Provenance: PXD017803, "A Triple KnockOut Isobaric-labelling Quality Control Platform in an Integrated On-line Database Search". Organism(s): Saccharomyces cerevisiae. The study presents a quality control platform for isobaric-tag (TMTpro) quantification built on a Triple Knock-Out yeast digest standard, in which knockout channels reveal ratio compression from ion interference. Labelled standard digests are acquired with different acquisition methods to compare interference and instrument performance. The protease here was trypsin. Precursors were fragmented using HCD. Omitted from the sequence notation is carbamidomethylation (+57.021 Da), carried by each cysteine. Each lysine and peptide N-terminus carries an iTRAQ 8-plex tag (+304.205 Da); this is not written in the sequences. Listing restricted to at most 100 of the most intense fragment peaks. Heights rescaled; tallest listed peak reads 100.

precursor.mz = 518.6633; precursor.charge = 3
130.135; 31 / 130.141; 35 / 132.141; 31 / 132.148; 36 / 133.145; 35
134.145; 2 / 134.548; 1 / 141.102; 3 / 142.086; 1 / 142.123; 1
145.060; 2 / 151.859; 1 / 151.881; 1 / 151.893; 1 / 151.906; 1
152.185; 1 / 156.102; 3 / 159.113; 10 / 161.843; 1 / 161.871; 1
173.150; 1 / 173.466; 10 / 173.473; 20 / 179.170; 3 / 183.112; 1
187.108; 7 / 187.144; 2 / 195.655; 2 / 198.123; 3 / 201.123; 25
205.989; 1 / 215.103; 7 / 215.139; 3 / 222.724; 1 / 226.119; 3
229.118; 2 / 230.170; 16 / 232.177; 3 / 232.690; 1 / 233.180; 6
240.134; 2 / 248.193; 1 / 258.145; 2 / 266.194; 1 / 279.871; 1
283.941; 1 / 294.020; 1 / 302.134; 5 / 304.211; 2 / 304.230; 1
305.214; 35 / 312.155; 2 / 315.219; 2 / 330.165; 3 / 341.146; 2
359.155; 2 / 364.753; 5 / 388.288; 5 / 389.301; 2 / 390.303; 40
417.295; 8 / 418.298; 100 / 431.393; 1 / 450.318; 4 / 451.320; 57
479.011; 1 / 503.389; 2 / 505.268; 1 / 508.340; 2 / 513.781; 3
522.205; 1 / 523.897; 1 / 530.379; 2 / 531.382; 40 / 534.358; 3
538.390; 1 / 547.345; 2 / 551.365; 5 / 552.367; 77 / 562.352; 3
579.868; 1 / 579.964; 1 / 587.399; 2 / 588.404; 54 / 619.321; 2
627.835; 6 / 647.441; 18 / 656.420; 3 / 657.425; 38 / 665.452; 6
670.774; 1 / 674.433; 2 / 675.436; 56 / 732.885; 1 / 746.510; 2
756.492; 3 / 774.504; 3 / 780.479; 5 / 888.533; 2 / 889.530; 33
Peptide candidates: {"ILGSVDITK": 0.99}
Modifications: only the fixed ones
Chemical formula: C56[13C]14H124N16[15N]2O20
Theoretical neutral mass: 1552.9650 Da
Error: +2.0 ppm
Explained intensity: 66%
Source protein: Aspartokinase (HOM3, P10869)
Residues: 427-435
Precursor neutral mass: 1552.968 Da
Labelled peaks: 418.298 b1; 552.367 y2; 451.320 y1; 675.436 b4; 588.404 b3; 390.303 a1; 531.382 b2; 657.425 b4-H2O; 305.214 whole tag; 889.530 b6; 201.123 internal-DI-CO; 647.441 y3-H2O; 159.113 internal-SV-CO; 215.103 internal-VD; 187.108 internal-SV; 665.452 y3; 302.134 internal-SVD; 780.479 y4; 534.358 y2-H2O; 774.504 b5; 330.165 internal-DIT; 215.139 internal-IT; 756.492 b5-H2O; 503.389 a2; 187.144 internal-IT-CO; 240.134 internal-LGS-H2O; 229.118 internal-DI; 746.510 a5; 359.155 internal-GSVD; 312.155 internal-DIT-H2O; 145.060 internal-GS; 258.145 internal-LGS